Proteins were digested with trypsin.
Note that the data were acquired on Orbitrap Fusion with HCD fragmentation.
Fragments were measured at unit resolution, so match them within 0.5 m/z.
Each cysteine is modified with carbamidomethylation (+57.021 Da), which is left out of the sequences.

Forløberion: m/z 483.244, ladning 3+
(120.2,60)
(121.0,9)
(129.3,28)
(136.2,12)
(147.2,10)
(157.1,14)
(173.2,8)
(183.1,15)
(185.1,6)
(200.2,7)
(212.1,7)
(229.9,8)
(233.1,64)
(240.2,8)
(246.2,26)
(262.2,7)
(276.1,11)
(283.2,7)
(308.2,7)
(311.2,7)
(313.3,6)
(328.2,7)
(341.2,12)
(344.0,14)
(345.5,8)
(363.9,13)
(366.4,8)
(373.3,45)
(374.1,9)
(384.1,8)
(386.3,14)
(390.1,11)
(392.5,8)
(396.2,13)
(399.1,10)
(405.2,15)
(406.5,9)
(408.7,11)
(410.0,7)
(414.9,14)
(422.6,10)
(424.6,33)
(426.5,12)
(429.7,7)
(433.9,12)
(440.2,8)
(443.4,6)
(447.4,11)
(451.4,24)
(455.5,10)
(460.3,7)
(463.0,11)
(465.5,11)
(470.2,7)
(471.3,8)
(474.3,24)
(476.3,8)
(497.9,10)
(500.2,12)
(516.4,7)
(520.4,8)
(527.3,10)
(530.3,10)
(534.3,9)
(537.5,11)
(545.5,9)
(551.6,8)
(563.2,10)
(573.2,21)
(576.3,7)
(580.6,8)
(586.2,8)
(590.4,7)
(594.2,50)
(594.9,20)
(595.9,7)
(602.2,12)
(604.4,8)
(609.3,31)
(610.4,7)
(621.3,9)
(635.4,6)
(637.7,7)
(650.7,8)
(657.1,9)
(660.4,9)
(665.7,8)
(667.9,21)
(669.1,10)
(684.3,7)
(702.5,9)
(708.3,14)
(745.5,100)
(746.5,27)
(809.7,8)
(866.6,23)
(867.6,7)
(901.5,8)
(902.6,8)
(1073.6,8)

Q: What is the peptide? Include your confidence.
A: LFNGDGVPKDETR
Confidence: confident, 99%
Competing matches: -

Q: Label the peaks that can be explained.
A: y2 276.1 | y3 405.2 | y6 745.5 | y6^2 373.3 | y8 901.5 | y8^2 451.4 | y10 1073.6 | y10^2 537.5 | y11^2 594.2 | y12^2 667.9 | b6 604.4 | y1-18 157.1 | b5-17 530.3 | a2 233.1 | F immonium 120.2 | y6 M+1 746.5

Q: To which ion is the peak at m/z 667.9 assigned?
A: m/z: 667.9 | Ion: y12^2 | Description: the last 12 residues (FNGDGVPKDETR), charge 2+